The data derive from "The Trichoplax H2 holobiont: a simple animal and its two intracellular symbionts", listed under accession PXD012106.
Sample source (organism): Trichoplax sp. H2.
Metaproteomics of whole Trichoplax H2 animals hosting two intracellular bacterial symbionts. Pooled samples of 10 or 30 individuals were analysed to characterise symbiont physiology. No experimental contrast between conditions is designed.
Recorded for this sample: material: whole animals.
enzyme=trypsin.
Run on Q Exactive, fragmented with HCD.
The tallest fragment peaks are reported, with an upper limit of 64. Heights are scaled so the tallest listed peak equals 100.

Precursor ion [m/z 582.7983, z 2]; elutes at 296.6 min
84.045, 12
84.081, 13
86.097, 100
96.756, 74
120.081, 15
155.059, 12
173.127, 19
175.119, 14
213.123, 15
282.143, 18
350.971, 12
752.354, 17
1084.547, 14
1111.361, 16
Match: (ac)-AVSLDAYLDR - 0.90
PTMs: acetylation on the N-terminus
Monoisotopic mass: 1163.5823 Da
Error: -0.2 ppm
Intensity explained: 47%
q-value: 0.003
From protein: Ubiquitin carboxyl-terminal hydrolase (TRIADDRAFT_50430, B3S034)
Observed mass: 1163.582 Da
Annotated peaks: L/I immonium 86.097, y1 175.119, b2 213.123, b3-H2O 282.143, y6 752.354